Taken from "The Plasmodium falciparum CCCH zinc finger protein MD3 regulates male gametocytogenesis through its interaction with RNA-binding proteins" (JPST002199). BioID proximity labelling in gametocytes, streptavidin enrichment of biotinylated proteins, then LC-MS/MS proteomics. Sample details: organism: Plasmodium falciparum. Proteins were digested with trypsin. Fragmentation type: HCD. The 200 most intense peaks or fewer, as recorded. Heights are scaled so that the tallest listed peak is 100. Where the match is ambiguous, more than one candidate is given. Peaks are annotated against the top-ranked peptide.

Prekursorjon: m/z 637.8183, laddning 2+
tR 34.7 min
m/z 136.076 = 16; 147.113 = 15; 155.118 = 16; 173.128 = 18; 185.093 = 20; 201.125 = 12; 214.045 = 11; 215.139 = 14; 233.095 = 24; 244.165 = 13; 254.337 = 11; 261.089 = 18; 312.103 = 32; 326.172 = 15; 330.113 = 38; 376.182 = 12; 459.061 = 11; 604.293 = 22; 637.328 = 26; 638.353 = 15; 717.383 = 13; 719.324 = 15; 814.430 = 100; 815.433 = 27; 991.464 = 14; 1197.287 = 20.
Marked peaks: 147.11 [y1+], 173.13 [internal SI-CO], 201.13 [internal SI], 233.10 [a2+], 261.09 [b2+], 326.17 [internal PID], 330.11 [b3-H2O+], 376.18 [y3+], 604.29 [y5+], 717.38 [y6+], 814.43 [y7+], 815.43 [y7+ 13C]
Match: EMSIPIDLNDK (0.99)
Modified residues: none
Monoisotopic mass: 1273.6224 Da
Observed mass: 1273.622 Da
Residues whose order the peaks leave open: E1-M2, S3-I4, D7-L8, N9-D10